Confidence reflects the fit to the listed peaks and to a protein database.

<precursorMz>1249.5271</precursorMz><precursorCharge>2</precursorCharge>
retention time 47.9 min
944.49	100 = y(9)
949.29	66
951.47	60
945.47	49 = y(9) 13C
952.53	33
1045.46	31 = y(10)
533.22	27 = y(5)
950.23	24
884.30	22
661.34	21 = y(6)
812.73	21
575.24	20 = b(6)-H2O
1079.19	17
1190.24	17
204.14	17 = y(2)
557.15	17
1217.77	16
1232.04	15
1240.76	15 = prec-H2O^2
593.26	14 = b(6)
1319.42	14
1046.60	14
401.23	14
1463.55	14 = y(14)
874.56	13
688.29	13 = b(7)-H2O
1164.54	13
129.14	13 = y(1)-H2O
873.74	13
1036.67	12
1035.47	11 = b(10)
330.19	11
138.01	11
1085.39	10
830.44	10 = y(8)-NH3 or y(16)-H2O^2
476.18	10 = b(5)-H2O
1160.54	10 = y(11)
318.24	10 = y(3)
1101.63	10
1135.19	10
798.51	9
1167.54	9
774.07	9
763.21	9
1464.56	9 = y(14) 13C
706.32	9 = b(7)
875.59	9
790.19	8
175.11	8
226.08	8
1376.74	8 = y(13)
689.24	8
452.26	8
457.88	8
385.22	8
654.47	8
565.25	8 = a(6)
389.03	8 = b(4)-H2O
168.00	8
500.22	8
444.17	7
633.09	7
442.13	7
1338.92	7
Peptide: STDCSVLDDVSESDTPGEQSQNGK [secure, 99%]
PTMs: none
Formula: C97H156N28O47S
Share of listed intensity explained: 41%
Source protein: Methylcytosine dioxygenase TET2 (Tet2, Q4JK59)
Location: 1024-1047
Species: Mus musculus
Neutral mass: 2497.040 Da
Order taken from the database: S1-V6, D8-V10, E12-S13, P16-E18, S20-Q21, G23-K24

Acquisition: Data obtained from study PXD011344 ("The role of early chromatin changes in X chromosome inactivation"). The sample comes from Mus musculus. Conditions of this sample: strain: TX1072 female embryonic stem cell line or derived clone; material: embryonic stem cell nuclear extract; extract: anti-FLAG immunoprecipitation, on-bead digest. The peptides result from digestion with trypsin. Recorded with HCD fragmentation (instrument: Orbitrap Fusion). The fragment scans are low resolution (about ±0.5 m/z).